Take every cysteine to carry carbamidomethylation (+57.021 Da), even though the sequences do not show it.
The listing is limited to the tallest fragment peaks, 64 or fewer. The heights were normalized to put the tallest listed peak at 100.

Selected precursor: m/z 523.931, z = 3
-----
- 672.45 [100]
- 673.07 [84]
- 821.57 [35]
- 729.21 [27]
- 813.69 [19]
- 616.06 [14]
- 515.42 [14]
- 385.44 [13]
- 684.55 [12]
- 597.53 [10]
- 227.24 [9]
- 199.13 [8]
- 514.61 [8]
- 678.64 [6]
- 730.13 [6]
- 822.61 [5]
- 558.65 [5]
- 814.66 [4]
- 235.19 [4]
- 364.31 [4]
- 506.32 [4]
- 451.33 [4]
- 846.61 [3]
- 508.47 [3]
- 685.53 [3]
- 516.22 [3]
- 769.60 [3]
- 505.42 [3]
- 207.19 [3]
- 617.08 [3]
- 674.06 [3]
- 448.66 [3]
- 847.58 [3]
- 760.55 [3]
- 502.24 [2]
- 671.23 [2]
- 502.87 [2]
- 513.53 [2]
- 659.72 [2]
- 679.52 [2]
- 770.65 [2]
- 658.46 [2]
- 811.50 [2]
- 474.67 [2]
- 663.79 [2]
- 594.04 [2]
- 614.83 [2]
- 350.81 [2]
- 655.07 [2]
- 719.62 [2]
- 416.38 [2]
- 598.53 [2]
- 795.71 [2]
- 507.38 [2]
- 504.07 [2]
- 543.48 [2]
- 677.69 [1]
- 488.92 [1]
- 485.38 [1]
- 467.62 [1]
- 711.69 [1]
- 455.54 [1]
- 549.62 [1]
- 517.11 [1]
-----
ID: ILIDQGDDDKFYK
Confidence: fairly high
Chemical formula: C71H108N16O24
Bonds covered: 3 of 12
Observed mass: 1568.771 Da
Residues the ladder does not order: D4-K13
Peak labels: {"616.06": "y10²⁺", "672.45": "y11²⁺", "729.21": "y12²⁺", "227.24": "b2", "199.13": "a2"}

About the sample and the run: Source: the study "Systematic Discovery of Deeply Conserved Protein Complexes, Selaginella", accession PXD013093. The sample derives from Selaginella moellendorffii. Sample conditions: run type: fraction series; material: green tissue; extract: native protein extract, size exclusion chromatography; fraction: SEC fraction 30. Proteolytic enzyme: trypsin. Source instrument: Orbitrap Fusion Lumos. Fragment masses are of low resolution, good to about 0.5 m/z.